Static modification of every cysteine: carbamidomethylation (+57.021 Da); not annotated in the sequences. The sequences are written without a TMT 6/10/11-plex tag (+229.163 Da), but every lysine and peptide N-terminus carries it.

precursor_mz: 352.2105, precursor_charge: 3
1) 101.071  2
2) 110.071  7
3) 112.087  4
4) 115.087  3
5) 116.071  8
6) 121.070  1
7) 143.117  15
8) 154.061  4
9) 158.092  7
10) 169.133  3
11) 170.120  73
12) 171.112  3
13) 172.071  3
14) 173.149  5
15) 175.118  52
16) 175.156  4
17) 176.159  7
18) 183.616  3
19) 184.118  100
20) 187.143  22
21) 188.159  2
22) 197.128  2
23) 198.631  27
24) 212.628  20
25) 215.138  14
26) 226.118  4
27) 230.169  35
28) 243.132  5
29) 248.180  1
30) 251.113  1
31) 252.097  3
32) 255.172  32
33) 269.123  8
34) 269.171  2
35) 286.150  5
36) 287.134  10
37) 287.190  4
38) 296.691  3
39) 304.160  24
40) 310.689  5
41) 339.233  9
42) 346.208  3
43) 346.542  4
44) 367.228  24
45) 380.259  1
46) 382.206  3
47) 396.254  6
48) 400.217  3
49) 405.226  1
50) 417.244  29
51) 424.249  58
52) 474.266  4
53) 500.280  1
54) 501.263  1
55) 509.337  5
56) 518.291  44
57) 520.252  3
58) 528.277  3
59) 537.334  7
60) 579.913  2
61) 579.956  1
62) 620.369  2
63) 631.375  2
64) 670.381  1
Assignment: HGLTLER
Match probability: 99%
Calculated mass: 1053.6134 Da; Error: -3.5 ppm; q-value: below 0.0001; Source protein: Enhancer of mRNA-decapping protein 3 (Edc3, Q8K2D3); Protein positions: 297-303; Order not shown by the fragments: none
Ion assignments: imm(H) = 110.07, imm(R-NH3) = 112.09, GL-CO internal = 143.12, y1-NH3 = 158.09, GL internal = 171.11, y1 = 175.12, b1++ = 184.12, LT-CO internal = 187.14, LT-H2O internal = 197.13, b2++ = 212.63, LT internal = 215.14, intact tag = 230.17, LE internal = 243.13, b3++ = 269.17, y2-H2O = 286.15, y2-NH3 = 287.13, y2 = 304.16, b4-H2O++ = 310.69, a1 = 339.23, prec-H2O+++ = 346.21, b1 = 367.23, a2 = 396.25, y3-NH3 = 400.22, y3 = 417.24, b2 = 424.25, y4-H2O = 500.28, y4-NH3 = 501.26, a3 = 509.34, y4 = 518.29, b3 = 537.33, b4-H2O = 620.37, y5 = 631.38, y6-H2O = 670.38

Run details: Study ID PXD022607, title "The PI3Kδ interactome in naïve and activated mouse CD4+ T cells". The biological material was derived from Mus musculus. The sample: material: CD4+ T cell blasts; extract: streptavidin affinity purification; mixed: p110δ-AviTag vs control pull-down, unstimulated vs TCR-stimulated. Proteolysis was carried out with trypsin. The spectra come from Q Exactive Plus, and fragmentation was by HCD.